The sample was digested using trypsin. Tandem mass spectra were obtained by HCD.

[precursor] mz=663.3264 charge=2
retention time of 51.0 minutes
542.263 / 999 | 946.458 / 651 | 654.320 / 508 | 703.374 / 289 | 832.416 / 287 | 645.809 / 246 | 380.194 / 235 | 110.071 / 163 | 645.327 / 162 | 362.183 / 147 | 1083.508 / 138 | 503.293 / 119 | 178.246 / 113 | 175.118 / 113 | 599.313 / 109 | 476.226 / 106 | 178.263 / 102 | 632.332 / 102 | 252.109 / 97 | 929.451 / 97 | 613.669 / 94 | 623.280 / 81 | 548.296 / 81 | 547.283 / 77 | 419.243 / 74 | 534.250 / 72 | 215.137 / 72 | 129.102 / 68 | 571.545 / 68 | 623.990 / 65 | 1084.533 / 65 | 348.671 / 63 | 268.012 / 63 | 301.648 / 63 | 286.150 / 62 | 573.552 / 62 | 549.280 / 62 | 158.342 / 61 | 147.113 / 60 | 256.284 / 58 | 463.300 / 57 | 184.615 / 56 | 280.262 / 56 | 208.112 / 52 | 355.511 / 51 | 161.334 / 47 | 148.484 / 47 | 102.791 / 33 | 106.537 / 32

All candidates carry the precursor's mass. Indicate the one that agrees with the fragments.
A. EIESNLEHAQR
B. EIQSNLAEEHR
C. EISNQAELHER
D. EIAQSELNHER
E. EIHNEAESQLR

E; EIHNEAESQLR. How many b and y ions does each candidate match? 3 for A, 3 for B, 3 for C, 3 for D and 10 for E.

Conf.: 0.99
Peaks accounted for: 175.118 y1; 503.293 y4; 632.332 y5; 703.374 y6; 832.416 y7; 946.458 y8; 1083.508 y9; 542.263 y9(2+); 380.194 b3; 623.280 b5; 362.183 b3-H2O; 476.226 b4-H2O; 215.137 a2; 654.320 precursor-H2O(2+); 252.109 internal-HN; 110.071 H immonium